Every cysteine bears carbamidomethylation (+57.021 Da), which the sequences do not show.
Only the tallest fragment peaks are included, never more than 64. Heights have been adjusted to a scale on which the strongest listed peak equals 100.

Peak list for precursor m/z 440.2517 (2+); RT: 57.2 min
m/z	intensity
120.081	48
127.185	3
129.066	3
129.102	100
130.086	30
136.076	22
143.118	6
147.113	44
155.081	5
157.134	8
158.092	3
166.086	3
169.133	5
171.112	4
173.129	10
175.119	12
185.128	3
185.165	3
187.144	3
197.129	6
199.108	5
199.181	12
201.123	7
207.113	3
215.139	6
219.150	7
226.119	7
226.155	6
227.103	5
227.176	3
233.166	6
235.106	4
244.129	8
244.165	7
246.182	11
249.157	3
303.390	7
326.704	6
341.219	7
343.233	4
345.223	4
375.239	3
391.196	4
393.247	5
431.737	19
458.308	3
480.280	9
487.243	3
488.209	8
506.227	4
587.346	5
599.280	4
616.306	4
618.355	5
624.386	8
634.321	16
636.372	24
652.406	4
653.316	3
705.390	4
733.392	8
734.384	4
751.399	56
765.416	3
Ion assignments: 120.081 = immonium F | 129.102 = y1-H2O | 130.086 = y1-NH3 | 147.113 = y1 | 207.113 = int(SF-CO) | 226.119 = b2-H2O | 227.103 = b2-NH3 | 235.106 = int(SF) | 244.129 = b2 | 246.182 = y2 | 375.239 = y3-H2O | 391.196 = int(GVSF) | 393.247 = y3 | 431.737 = precursor-NH3^2 | 480.280 = y4 | 616.306 = b6-H2O | 618.355 = y6-H2O | 634.321 = b6 | 636.372 = y6 | 705.390 = a7 | 733.392 = b7 | 751.399 = y7
Leading candidate: KDGVSFVK 0.99
PTMs: none | Elemental formula: C40H66N10O12 | Theoretical neutral mass: 878.4862 Da | Precursor error: +3.0 ppm | Explained intensity: 63% | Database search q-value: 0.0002 | Precursor neutral mass: 878.489 Da | Order taken from the database: G3-V4

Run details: The proteins had been digested by trypsin. Acquired with HCD fragmentation.